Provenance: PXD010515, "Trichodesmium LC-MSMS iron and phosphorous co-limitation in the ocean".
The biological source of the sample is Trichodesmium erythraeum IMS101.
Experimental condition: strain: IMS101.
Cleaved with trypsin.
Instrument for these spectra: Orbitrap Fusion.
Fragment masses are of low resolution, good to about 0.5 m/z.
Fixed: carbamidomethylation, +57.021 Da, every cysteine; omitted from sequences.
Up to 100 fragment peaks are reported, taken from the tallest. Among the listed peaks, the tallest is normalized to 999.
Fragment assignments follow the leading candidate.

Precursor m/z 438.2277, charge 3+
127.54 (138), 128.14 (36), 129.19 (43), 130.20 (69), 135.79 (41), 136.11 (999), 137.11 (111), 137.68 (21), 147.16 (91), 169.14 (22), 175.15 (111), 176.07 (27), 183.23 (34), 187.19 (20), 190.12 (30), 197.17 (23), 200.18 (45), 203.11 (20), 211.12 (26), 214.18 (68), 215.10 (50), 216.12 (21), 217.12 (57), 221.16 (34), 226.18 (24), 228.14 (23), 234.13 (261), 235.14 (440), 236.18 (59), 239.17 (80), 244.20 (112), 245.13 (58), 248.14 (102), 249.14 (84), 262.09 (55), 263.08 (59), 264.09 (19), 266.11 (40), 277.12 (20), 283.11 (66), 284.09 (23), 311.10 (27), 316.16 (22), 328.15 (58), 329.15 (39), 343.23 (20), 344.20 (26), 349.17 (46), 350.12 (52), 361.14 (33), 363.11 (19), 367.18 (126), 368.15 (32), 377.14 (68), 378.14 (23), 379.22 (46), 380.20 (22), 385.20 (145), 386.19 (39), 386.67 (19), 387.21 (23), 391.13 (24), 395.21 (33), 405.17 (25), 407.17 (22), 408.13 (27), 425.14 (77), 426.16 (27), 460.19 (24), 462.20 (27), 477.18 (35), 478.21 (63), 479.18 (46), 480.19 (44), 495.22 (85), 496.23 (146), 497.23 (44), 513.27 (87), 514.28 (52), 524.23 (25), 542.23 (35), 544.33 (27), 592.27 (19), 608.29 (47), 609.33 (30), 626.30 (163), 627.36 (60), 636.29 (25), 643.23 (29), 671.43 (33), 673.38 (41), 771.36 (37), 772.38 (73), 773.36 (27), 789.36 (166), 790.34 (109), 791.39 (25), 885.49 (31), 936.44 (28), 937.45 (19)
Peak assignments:
136.11,immonium Y
235.14,a2
789.36,y6
626.30,y5
496.23,y4-NH3 or a4
385.20,y3
367.18,y3-H2O
790.34,y6 13C
248.14,y2
147.16,y1
513.27,y4
495.22,y4-H2O
377.14,b3
627.36,y5 13C
263.08,b2
349.17,a3
386.19,y3 13C
395.21,y6++
936.44,y7
524.23,b4
378.14,b3 13C
937.45,y7 13C
Top candidate: YVNFYIQHTK
Confidence: almost certain, 99%
Other candidates: n/a
Mass error: +0.1 ppm; Share of listed intensity explained: 47%; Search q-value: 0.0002; Residues the ladder does not order: Y1-V2